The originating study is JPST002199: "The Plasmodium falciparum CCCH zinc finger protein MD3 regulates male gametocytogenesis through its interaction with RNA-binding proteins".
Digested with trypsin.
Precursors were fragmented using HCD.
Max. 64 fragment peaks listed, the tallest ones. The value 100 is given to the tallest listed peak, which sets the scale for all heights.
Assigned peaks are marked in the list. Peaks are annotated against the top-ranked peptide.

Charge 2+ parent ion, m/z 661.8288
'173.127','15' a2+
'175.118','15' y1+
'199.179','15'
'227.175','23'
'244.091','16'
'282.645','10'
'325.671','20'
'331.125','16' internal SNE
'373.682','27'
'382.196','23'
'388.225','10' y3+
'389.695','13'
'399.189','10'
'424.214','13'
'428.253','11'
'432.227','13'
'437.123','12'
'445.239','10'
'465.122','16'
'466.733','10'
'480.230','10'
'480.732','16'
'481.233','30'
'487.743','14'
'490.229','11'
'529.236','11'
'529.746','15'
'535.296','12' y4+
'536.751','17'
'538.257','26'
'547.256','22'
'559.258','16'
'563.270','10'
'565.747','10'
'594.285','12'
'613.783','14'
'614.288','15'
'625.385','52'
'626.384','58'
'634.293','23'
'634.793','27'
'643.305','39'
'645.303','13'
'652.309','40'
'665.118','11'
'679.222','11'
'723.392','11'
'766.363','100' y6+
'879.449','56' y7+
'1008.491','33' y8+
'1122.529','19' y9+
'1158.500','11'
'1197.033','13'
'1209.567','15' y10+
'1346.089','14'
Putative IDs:
1. LSNELCQFNVR (confidence 99%)
Chemical formula: C56H91N17O18S | Theoretical neutral mass: 1321.6449 Da | Explained intensity: 26% | Bond coverage: 8 of 10 | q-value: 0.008 | Neutral mass: 1321.643 Da